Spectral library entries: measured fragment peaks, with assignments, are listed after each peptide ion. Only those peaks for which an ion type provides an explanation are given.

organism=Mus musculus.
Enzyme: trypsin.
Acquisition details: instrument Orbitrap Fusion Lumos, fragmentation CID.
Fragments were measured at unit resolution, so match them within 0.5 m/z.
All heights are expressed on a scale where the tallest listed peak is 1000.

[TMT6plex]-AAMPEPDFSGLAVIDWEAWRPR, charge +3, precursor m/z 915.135
```text
272.27 | 43 y2
301.15 | 103 b1
343.41 | 114 y5++
372.23 | 199 b2
500.99 | 890 y7++
503.34 | 329 b3
504.30 | 54 b3 13C
729.32 | 422 b5
730.42 | 125 b5 13C
797.42 | 51 y6-NH3
828.58 | 79 y14++
893.00 | 53 y15-H2O++
902.31 | 1000 y15++
941.44 | 218 b7
942.41 | 134 b7 13C
983.48 | 67 y7-NH3
984.56 | 49 y7-NH3 13C
1000.45 | 223 y7
1001.42 | 94 y7 13C
1008.50 | 500 y17++
1115.38 | 63 y8
1187.07 | 271 y20++
1211.55 | 51 y9-NH3
1228.62 | 49 y9
1237.10 | 171 b20++
1743.87 | 163 b15
```
How sure: firm

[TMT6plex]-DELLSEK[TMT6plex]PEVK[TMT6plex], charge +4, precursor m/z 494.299
```text
351.30 | 651 y4++
359.27 | 31 y1-NH3
376.33 | 72 y1
394.25 | 40 b5++
449.77 | 95 b6-H2O++
459.08 | 251 b6++
475.33 | 43 y2
529.91 | 66 y5++
587.32 | 97 b3
588.41 | 19 b3 13C
594.44 | 55 y6++
628.44 | 80 b7-H2O++
637.60 | 1000 b7++
700.32 | 89 b4
701.28 | 324 y4
702.33 | 72 y4 13C
```
How sure: firm

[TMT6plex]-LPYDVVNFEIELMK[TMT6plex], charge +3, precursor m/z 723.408
```text
343.31 | 26 b1
376.29 | 407 y1
377.31 | 19 y1 13C
489.34 | 30 y2-H2O
507.27 | 488 y2
508.19 | 49 y2 13C
515.87 | 23 b7++
589.27 | 108 b8++
620.35 | 136 y3
621.44 | 19 y3 13C
653.73 | 231 b9++
710.42 | 347 b10++
749.46 | 135 y4
774.94 | 758 b11++
817.37 | 54 b5
831.45 | 1000 b12++
862.49 | 52 y5
897.00 | 501 b13++
916.41 | 71 b6
991.41 | 22 y6
1030.61 | 67 b7
1177.60 | 55 b8
1306.57 | 58 b9
1307.52 | 18 b9 13C
```
How sure: firm